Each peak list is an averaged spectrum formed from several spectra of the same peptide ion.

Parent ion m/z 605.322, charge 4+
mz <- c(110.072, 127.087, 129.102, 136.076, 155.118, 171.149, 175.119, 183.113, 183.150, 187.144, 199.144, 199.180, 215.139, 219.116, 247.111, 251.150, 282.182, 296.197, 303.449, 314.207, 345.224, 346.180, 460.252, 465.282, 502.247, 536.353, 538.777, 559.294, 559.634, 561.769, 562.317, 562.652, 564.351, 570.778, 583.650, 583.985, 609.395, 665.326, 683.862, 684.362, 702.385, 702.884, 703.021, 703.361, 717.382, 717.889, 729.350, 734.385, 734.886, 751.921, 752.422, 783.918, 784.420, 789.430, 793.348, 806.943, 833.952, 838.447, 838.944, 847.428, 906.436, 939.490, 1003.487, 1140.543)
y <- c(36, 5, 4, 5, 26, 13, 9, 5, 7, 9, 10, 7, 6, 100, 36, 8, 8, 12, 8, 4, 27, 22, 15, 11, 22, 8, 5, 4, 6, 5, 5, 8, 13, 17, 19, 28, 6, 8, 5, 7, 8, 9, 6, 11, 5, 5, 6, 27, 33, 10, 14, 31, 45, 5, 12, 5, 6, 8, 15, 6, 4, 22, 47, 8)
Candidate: VVILGQDPYHGPGQAHGLAFSVR
Assignment confidence: 90%
Other candidates: n/a
Mods: none; Elemental formula: C110H168N32O30; Calculated mass: 2417.2604 Da; Explained intensity: 11%; Bonds covered: 5 of 22; Order not fixed by the main ion series: G5-D7, P8-V22
Labelled peaks:
175.119  y1
847.428  y16++
665.326  y19+++
703.021  y20+++
199.144  b2
171.149  a2
110.072  imm. H
136.076  imm. Y
703.361  y20+++ iso1

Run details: The sample was sourced from Escherichia coli. Precursor fragmentation: HCD.